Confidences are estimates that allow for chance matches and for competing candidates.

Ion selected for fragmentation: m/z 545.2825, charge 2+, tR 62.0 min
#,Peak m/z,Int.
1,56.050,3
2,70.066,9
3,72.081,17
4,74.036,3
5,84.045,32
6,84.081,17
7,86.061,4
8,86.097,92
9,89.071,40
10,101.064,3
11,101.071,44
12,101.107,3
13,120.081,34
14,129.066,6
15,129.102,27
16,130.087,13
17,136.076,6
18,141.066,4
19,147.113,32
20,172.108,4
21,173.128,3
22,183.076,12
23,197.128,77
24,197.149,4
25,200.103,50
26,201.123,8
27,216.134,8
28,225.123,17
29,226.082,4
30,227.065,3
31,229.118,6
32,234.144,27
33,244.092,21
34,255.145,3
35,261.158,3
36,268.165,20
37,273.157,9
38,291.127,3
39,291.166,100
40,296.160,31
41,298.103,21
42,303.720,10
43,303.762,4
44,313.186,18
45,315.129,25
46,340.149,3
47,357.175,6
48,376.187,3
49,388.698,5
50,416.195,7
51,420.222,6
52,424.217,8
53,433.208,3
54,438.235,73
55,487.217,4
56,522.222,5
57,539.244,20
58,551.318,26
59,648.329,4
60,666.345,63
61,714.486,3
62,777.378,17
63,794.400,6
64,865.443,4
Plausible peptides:
1) (pyro)-QLAQDLFGSK (confidence 99%)
Mods: cyclisation to pyroglutamate on the N-terminus; Chemical formula: C49H76N12O16; Mass error: +0.2 ppm; Bonds covered: 8 of 9; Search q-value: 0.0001
Labelled peaks: 84.05: a(1)+; 84.08: imm. K-NH3; 86.10: imm. L/I; 101.07: imm. Q; 101.11: imm. K; 120.08: imm. F; 129.10: y(1)-H2O+; 130.09: y(1)-NH3+; 147.11: y(1)+; 172.11: internal AQ-CO; 197.13: a(2)+; 200.10: internal AQ; 201.12: internal DL-CO; 216.13: y(2)-H2O+; 225.12: b(2)+; 229.12: internal DL; 234.14: y(2)+; 244.09: internal QD; 261.16: internal LF; 268.17: a(3)+; 273.16: y(3)-H2O+; 291.17: y(3)+; 296.16: b(3)+; 313.19: internal LAQ; 315.13: internal AQD; 357.18: internal QDL; 376.19: internal DLF; 388.70: y(7)-H2O++; 420.22: y(4)-H2O+; 424.22: b(4)+; 433.21: internal DLFG; 438.24: y(4)+; 522.22: b(5)-NH3+; 539.24: b(5)+; 551.32: y(5)+; 648.33: y(6)-H2O+; 666.35: y(6)+; 777.38: y(7)-NH3+; 794.40: y(7)+; 865.44: y(8)+

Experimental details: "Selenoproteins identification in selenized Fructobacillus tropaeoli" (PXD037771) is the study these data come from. The sample analysed here came from Fructobacillus tropaeoli. The study examines how the lactic acid bacterium Fructobacillus tropaeoli CRL 2034 makes selenoproteins. Cells were grown with 0 or 5 ppm selenium, and their cell-free extracts were separated by size-exclusion chromatography with selenium detection by ICP-MS. The main selenium peak was then digested and analysed by shotgun proteomics. Sample conditions: strain: CRL 2034; material: cell-free extract; medium: MRSf; time: 24 h growth; extract: size-exclusion chromatography selenium peak fraction, trypsin digest. The protein sample was treated with trypsin for digestion. Instrument: Q Exactive HF, HCD.